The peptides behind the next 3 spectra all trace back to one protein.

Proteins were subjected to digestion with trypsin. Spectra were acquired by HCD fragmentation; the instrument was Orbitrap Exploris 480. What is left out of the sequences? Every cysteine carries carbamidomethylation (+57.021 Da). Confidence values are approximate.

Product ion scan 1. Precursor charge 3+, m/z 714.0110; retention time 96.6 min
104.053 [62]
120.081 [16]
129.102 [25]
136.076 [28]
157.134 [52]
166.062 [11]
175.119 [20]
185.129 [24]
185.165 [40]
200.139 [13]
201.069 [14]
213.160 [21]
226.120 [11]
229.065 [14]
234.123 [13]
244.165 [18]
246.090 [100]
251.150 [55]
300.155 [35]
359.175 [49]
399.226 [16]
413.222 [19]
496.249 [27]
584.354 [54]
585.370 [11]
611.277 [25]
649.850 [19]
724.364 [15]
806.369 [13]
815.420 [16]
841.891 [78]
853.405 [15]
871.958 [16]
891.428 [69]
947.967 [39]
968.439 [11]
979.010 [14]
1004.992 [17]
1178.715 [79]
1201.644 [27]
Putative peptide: MNLVADRFPGADEIDSAYR
Match confidence: 99%
Fragment assignments: b2+ = 246.090, y15++ = 841.891, y16++ = 891.428, M immonium = 104.053, b3+ = 359.175, int LV-CO = 185.165, y17++ = 947.967, Y immonium = 136.076, y4+ = 496.249, y5+ = 611.277, int LV = 213.160, y1+ = 175.119, y18++ = 1004.992, F immonium = 120.081, int LVAD = 399.226, y6+ = 724.364, y7+ = 853.405, b2-NH3+ = 229.065, y14++ = 806.369, int PGA = 226.120, y8+ = 968.439

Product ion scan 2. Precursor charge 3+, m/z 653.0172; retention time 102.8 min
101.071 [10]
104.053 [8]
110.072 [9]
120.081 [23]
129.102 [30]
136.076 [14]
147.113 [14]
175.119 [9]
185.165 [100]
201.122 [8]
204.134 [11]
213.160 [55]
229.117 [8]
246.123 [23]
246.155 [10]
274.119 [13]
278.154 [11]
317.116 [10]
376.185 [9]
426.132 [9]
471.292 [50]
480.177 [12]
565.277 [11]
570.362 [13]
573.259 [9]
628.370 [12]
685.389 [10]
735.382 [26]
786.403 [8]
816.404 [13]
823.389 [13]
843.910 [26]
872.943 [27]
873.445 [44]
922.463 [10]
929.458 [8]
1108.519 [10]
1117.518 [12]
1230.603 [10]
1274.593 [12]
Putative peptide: LVLDGTKIEDGMDVPGLGK
Match confidence: 99%
Fragment assignments: a2+ = 185.165, b2+ = 213.160, y5+ = 471.292, y9+ = 873.445, y1-H2O+ = 129.102, y17++ = 872.943, y1+ = 147.113, y6+ = 570.362, y16++ = 816.404, y11+ = 1117.518, y2+ = 204.134, y12+ = 1230.603, y7+ = 685.389, int LD = 229.117, int LD-CO = 201.122, M immonium = 104.053

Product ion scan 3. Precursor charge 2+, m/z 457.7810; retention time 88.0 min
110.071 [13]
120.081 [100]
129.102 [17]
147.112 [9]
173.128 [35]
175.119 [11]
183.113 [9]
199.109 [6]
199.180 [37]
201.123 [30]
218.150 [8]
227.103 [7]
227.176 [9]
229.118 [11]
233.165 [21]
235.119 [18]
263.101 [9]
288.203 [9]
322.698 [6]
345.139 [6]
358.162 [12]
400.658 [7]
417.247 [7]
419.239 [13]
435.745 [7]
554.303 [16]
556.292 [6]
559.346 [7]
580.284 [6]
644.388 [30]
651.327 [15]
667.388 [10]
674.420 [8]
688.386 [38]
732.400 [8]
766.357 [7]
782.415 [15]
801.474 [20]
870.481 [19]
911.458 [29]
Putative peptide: LLEDLIAK
Match confidence: 99%
Fragment assignments: y6+ = 688.386, a2+ = 199.180, y2-NH3+ = 201.123, y7+ = 801.474, y1-H2O+ = 129.102, int LED = 358.162, b2+ = 227.176, y1+ = 147.112, y2+ = 218.150, y5+ = 559.346

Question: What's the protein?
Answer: Substrate-binding component of ABC transporter (pRL80085, Q1M9D2, Rhizobium johnstonii).

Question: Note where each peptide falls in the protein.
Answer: LLEDLIAK (78-85), MNLVADRFPGADEIDSAYR (185-203), LVLDGTKIEDGMDVPGLGK (283-301).

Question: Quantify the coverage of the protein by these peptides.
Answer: The peptides include 46 of the 332 residues of the protein (14%).